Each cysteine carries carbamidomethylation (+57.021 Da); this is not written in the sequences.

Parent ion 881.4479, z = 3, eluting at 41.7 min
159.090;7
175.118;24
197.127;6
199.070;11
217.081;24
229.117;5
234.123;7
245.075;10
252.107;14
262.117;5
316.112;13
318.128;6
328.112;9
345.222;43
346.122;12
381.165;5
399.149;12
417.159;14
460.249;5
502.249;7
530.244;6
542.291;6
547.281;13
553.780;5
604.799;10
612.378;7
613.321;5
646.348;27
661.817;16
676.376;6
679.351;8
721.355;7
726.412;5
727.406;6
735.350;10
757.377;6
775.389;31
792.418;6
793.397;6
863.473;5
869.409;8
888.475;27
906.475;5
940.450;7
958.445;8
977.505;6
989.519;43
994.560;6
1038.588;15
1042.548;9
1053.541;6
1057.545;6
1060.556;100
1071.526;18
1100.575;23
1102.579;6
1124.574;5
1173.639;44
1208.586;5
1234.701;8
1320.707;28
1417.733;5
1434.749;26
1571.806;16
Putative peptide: TN[Deamidated]EAIDKNAIHNFIATLEVSDAVR (confident)
Calculated mass: 2641.3348 Da; Share of listed intensity explained: 78%; Cleavages seen: 18 of 23; From protein: Adenylosuccinate lyase (Fjoh_5015, A5F9V7); Location: 411-434; Taxon: Flavobacterium johnsoniae; Neutral mass: 2641.322 Da; Order taken from the database: T1-N2, D6-A9, A22-V23
Labelled peaks:
175.12: y1 +R
345.22: y3 +AV
460.25: y4 +D
547.28: y5 +S
646.35: y6 +V
775.39: y7 +E
888.48: y8 +L
989.52: y9 +T
1060.56: y10 +A
1173.64: y11 +I
1320.71: y12 +F
1434.75: y13 +N
1571.81: y14 +H
217.08: b2 +TN[Deamidated]
346.12: b3 +E
417.16: b4 +A
530.24: b5 +I
958.45: b9
1071.53: b10 +I
1208.59: b11 +H
604.80: b11^2
661.82: b12^2 +N
735.35: b13^2 +F
757.38: y7-H2O
1042.55: y10-H2O
1417.73: y13-NH3
199.07: b2-H2O
328.11: b3-H2O
399.15: b4-H2O
318.13: a3
502.25: a5
229.12: internal-ID
234.12: internal-NF-CO
245.08: internal-N[Deamidated]E
252.11: internal-HN
262.12: internal-NF
316.11: internal-N[Deamidated]EA

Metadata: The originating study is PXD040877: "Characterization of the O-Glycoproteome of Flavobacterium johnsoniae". The biological source of the sample is Flavobacterium johnsoniae UW101. The digesting enzyme was trypsin. MS/MS acquired on Orbitrap Fusion Lumos.